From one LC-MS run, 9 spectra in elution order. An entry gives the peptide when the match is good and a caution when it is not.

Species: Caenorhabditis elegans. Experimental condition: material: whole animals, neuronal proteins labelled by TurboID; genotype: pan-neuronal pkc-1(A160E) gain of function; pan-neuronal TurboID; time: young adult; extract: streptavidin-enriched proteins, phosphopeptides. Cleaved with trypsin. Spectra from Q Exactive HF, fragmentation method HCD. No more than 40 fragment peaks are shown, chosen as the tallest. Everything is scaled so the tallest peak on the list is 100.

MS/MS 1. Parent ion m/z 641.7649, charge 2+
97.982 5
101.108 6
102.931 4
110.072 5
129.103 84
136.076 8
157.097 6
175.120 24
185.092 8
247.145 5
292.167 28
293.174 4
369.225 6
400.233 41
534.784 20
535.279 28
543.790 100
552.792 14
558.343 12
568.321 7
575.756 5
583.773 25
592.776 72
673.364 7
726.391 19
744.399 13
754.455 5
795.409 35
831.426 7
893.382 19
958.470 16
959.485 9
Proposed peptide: KYS(+79.97)GTVS(+79.97)PQR
Est. probability: 95%
Other contenders: none in contention
Mass error: -0.3 ppm | Matched intensity: 35% | Backbone bonds with an ion: 3 of 9 | Residues whose order the peaks leave open: K1-Y2, S3-S7, P8-Q9
Identified fragments:
101.11 a1
136.08 Y immonium
175.12 y1
292.17 b2
400.23 y3
568.32 y5-H3PO4
592.78 precursor-H3PO4++
726.39 y7-H3PO4
893.38 y8-H3PO4

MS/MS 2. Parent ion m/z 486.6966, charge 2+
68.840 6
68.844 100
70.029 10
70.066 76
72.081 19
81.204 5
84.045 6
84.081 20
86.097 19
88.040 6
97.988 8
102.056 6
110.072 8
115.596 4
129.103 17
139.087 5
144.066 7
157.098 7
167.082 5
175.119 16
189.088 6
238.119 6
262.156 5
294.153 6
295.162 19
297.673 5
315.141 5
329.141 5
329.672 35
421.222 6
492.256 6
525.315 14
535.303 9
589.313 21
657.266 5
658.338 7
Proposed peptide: DTS(+79.97)PAM(+15.99)VR
Est. probability: 95%
Other contenders: none in contention
Mass error: +0.3 ppm | Matched intensity: 47% | Backbone bonds with an ion: 4 of 7 | Residues whose order the peaks leave open: D1-S3, M6-V7
Identified fragments:
70.07 P immonium
72.08 V immonium
88.04 a1
175.12 y1
189.09 a2
238.12 y4-NH3++
295.16 y5++
329.67 y6-H3PO4++
421.22 y3
492.26 y4
525.32 y5-CH4SO
589.31 y5
658.34 y6-H3PO4

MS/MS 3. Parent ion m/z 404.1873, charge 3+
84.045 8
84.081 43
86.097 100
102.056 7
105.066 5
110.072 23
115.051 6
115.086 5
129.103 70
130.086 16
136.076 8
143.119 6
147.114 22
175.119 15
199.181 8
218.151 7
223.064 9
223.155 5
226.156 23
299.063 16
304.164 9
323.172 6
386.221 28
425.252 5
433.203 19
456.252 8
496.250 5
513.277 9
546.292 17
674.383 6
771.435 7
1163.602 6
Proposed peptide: SNS(+79.97)APKIEER
Est. probability: 95%
Other contenders: none in contention
Mass error: +0.8 ppm | Matched intensity: 57% | Backbone bonds with an ion: 6 of 9 | Residues whose order the peaks leave open: S1-A4
Identified fragments:
84.05 E-H2O immonium
84.08 K-NH3 immonium
86.10 L/I immonium
102.06 E immonium
175.12 y1
226.16 internal PK
304.16 y2
386.22 y6++
433.20 y3
456.25 y8-H3PO4++
513.28 y9-H3PO4++
546.29 y4
674.38 y5
771.44 y6

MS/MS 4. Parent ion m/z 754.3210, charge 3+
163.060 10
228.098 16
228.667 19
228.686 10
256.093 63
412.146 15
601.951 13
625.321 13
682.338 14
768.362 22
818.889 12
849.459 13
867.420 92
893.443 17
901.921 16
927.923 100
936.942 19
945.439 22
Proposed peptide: GSESS(+79.97)PTGDDRGGESSQFRPK
Est. probability: 85%
Other contenders: something else (15%)
Mass error: +0.8 ppm | Matched intensity: 52% | Backbone bonds with an ion: 5 of 20 | Residues whose order the peaks leave open: G1-S5, G8-D9, D10-E14, S15-K21
Identified fragments:
256.09 b3-H2O
682.34 y12++
768.36 y14++
818.89 y15++
849.46 y7
867.42 y16++
901.92 y17-H3PO4++
945.44 y18-H3PO4++

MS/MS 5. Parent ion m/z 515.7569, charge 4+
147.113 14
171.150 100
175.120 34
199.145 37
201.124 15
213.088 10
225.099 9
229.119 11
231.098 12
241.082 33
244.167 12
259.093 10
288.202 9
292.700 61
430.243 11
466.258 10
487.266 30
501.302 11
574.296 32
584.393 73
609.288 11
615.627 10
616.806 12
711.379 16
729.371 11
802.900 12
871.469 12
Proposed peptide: VVEEEEIHSHGDDPALKR
Est. probability: 90%
Other contenders: none in contention
Mass error: +0.7 ppm | Matched intensity: 71% | Backbone bonds with an ion: 5 of 17 | Residues whose order the peaks leave open: E3-I7, H8-H10, G11-D13, P14-K17
Identified fragments:
171.15 a2
175.12 y1
199.15 b2
201.12 internal VE-CO
213.09 internal DP
225.10 internal HS
229.12 internal VE
231.10 internal EE-CO
241.08 internal EE-H2O
259.09 internal EE
292.70 y5++
584.39 y5
616.81 y11++
729.37 y13-NH3++
871.47 y8

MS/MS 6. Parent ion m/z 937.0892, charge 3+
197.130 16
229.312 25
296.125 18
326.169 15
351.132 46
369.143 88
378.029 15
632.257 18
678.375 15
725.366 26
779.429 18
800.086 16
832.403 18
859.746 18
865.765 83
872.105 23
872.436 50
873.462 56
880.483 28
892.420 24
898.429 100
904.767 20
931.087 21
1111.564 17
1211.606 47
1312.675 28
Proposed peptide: ES(+79.97)PVESEKS(+79.97)VKHTTETTTTTTVTR
Est. probability: 50%
Other contenders: ESPVES(+79.97)EKS(+79.97)VKHTTETTTTTTVTR (30%); ES(+79.97)PVES(+79.97)EKSVKHTTETTTTTTVTR (5%)
Identified fragments for the leading candidate:
296.13 b3-H3PO4
678.38 y6
725.37 y13++
779.43 y7
873.46 y16-H3PO4++
880.48 y8
931.09 precursor-H2O+++
1211.61 y11
1312.68 y12

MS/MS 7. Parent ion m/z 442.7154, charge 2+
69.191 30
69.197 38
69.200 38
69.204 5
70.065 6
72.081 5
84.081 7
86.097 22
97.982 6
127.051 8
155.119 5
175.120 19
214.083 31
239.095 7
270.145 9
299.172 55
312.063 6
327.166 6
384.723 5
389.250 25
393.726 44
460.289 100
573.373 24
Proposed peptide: S(+79.97)GSIATLR
Est. probability: 80%
Other contenders: SGS(+79.97)IATLR (15%)
Identified fragments for the leading candidate:
86.10 L/I immonium
127.05 b2-H3PO4
175.12 y1
214.08 b3-H3PO4
312.06 b3
327.17 b4-H3PO4
389.25 y3
393.73 precursor-H3PO4++
460.29 y4
573.37 y5

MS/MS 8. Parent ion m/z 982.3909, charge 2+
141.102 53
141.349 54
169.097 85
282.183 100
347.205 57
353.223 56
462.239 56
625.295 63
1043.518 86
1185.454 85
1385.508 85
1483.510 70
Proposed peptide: APIAQAEC(+57.02)S(+79.97)DTDYDTAR
Est. probability: 80%
Other contenders: APIAQAEC(+57.02)SDT(+79.97)DYDTAR (20%)
Identified fragments for the leading candidate:
141.10 a2
169.10 b2
282.18 b3
347.21 y3
353.22 b4
462.24 y4
625.30 y5
1185.45 y10-H3PO4
1483.51 y12

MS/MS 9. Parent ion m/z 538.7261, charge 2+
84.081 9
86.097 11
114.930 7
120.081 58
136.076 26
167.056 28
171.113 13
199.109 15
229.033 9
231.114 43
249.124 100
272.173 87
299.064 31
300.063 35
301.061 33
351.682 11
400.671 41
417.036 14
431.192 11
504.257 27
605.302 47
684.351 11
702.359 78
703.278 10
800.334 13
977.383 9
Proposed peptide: EFPTYS(+79.97)PR
Est. probability: 98%
Other contenders: none in contention
Mass error: +0.1 ppm | Matched intensity: 68% | Backbone bonds with an ion: 3 of 7 | Residues whose order the peaks leave open: E1-F2, T4-S6, P7-R8
Identified fragments:
120.08 F immonium
136.08 Y immonium
171.11 internal PT-CO
199.11 internal PT
249.12 a2
272.17 y2
351.68 y6-H3PO4++
400.67 y6++
504.26 y4-H3PO4
605.30 y5-H3PO4
702.36 y6-H3PO4
703.28 y5
800.33 y6